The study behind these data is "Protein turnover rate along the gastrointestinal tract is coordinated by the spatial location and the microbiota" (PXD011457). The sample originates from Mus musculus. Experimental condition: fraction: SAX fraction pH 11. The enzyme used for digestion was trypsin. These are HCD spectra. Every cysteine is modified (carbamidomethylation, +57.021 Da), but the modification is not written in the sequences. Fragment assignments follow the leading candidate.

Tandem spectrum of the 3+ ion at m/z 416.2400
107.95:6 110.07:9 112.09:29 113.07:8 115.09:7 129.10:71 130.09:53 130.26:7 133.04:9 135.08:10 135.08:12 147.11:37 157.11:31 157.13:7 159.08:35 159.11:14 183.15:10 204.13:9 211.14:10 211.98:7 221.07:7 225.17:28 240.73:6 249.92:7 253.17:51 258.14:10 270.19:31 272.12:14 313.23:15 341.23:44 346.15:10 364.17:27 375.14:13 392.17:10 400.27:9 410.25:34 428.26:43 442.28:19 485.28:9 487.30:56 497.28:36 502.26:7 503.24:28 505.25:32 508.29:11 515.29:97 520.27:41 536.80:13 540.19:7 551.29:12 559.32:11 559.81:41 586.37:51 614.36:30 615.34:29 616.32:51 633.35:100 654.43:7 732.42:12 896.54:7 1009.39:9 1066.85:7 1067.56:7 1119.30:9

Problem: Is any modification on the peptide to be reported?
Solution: Nope.

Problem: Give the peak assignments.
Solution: 147.11 y1 +K | 204.13 y2 +G | 364.17 y3 +C | 520.27 y4 +R | 633.35 y5 +L | 732.42 y6 +V | 270.19 b2 +RL | 341.23 b3 +A | 428.26 b4 +S | 515.29 b5 +S | 614.36 b6 +V | 442.28 b8²⁺ +LR | 129.10 y1-H2O | 130.09 y1-NH3 | 346.15 y3-H2O | 502.26 y4-H2O | 503.24 y4-NH3 | 616.32 y5-NH3 | 536.80 y10-H2O²⁺ | 253.17 b2-NH3 | 410.25 b4-H2O | 497.28 b5-H2O | 313.23 a3 | 400.27 a4 | 487.30 a5 | 586.37 a6 | 159.08 int. AS | 112.09 imm. R-NH3 | 133.04 imm. C(cam)

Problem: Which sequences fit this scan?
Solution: RLASSVLRCGK, probability 99%

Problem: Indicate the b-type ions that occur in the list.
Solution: b2, b3, b4, b5, b6 and b8.